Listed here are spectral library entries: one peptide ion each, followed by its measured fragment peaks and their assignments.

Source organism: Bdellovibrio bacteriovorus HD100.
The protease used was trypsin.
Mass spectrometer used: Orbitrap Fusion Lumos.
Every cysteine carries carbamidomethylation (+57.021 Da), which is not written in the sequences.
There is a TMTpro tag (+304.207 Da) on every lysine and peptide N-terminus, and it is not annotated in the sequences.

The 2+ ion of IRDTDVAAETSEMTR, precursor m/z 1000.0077
142.648 6
150.987 6
171.686 6
172.104 6
175.119 10 y1
186.354 7
209.876 6
226.818 100
226.834 18
346.558 6
352.530 5
407.206 9 y3
419.267 6
459.350 7
689.427 9 b3
707.434 7
724.329 11 y6
745.405 8
796.910 10 b12^2
824.393 7
905.499 36 b5
924.417 6 y8
977.996 41
982.490 10
991.004 31 precursor-H2O^2
991.495 80 precursor-NH3^2
1094.517 42 y10
1099.429 7
1156.045 8
1275.681 9 b9
1310.584 9 y12
1403.136 6
1570.080 8
1592.819 9 b12
1723.828 8 b13
1824.884 12 b14
Confidence: 99%

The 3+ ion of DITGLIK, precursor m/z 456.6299
226.813 4
226.829 5
230.169 5
232.177 2
282.705 3 y2^2
299.680 1
305.214 6 cleaved tag
308.184 2
308.684 22
310.666 1
311.165 2
317.689 1
337.195 5
348.256 2
388.287 3
419.238 1
420.241 41 b1
450.316 5
451.319 100 y1
461.303 3
505.330 5 a2
533.324 19 b2
563.400 2
564.403 38 y2
590.339 3
616.360 3 b3-H2O
634.372 14 b3
647.365 5
663.400 3 a4
673.382 7 b4-H2O
677.486 1 y3
690.392 3
691.393 88 b4
734.510 4 y4
776.483 14 a5
776.573 1
804.477 21 b5
Confidence: 99%

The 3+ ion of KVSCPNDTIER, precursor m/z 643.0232
175.119 26 y1
226.813 9
226.830 10
230.170 15
287.134 6 y2-NH3
305.214 5 cleaved tag
327.130 6 int PND
355.264 6
369.262 16 b1^2
404.798 5
418.796 8 b2^2
462.312 9 b3^2
518.293 65 y4
528.329 11
542.327 22 b4^2
582.399 8
637.354 6 precursor-NH3^3
705.389 23 b7^2
734.403 5
755.912 12 b8^2
844.416 23 y7
883.464 32
883.965 66
886.472 100
900.969 6
1004.443 8 y8
1091.477 19 y9
1190.546 16 y10
1254.651 6
1541.760 4
1542.769 5
1587.759 4
1593.776 4
1597.803 4
1598.796 5
1605.786 23
1611.808 20
1614.818 16
1616.821 27
1617.823 33
Confidence: 99%

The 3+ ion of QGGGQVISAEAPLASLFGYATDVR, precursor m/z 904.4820
175.119 9 y1
183.149 14 int PL-CO
211.144 13 int PL
226.822 21
274.187 57 y2
282.181 23 int APL
288.118 12 int SAE
302.672 6
311.185 12
351.202 13
366.701 32
369.212 7 int PLAS
402.237 9
416.235 71
433.272 13 b1
472.777 25
507.288 24
516.293 15
542.806 15
547.315 11 b3
561.298 11 y5
604.336 10 b4
708.429 9
724.360 10 y6
732.395 100 b5
781.382 31 y7
803.470 7 a6
831.463 91 b6
928.450 39 y8
944.547 43 b7
1031.580 13 b8
1041.534 13 y9
1102.613 7 b9
1128.566 32 y10
1199.602 24 y11
1231.659 18 b10
1302.696 30 b11
1312.684 7 y12
1409.739 73 y13
1480.778 10 y14
Confidence: 99%